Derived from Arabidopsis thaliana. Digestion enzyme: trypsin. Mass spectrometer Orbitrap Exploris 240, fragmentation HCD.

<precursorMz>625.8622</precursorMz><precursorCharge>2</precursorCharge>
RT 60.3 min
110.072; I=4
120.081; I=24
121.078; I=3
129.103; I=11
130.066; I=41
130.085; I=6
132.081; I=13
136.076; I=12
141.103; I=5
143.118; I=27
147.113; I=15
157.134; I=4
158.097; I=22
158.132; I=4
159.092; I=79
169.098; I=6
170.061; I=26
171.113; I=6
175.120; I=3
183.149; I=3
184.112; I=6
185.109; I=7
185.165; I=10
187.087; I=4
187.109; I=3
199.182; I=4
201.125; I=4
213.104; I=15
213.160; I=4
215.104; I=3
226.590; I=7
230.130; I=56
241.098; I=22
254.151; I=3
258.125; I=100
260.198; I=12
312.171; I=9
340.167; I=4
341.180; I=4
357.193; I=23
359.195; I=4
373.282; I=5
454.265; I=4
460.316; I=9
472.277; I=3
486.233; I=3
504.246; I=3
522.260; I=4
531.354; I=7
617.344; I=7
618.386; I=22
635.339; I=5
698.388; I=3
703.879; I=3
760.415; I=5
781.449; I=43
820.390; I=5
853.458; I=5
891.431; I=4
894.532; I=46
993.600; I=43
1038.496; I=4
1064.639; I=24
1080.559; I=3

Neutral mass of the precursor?
Computed: 1249.710 Da. Method: (m/z − 1.00728) × 2.

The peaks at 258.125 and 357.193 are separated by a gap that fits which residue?
Difference 99.068, in line with valine (V) (residue mass 99.068).

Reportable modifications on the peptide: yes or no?
No, none.

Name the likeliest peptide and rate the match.
WAVLYSASLLK
Estimated probability: 99%

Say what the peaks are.
m/z 147.113: y1
m/z 260.198: y2
m/z 373.282: y3
m/z 460.316: y4
m/z 531.354: y5
m/z 618.386: y6
m/z 781.449: y7
m/z 894.532: y8
m/z 993.600: y9
m/z 1064.639: y10
m/z 258.125: b2
m/z 357.193: b3
m/z 129.103: y1-H2O
m/z 130.085: y1-NH3
m/z 230.130: a2
m/z 617.344: precursor-NH3++
m/z 143.118: AV-CO internal
m/z 171.113: AV internal
m/z 185.165: VL-CO internal
m/z 201.125: SL internal
m/z 213.160: VL internal
m/z 359.195: SASL internal
m/z 136.076: Y immonium
m/z 159.092: W immonium

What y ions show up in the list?
y1, y2, y3, y4, y5, y6, y7, y8, y9 and y10.

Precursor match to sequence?
Calculated m/z 625.8608 implies an error of +2.2 ppm.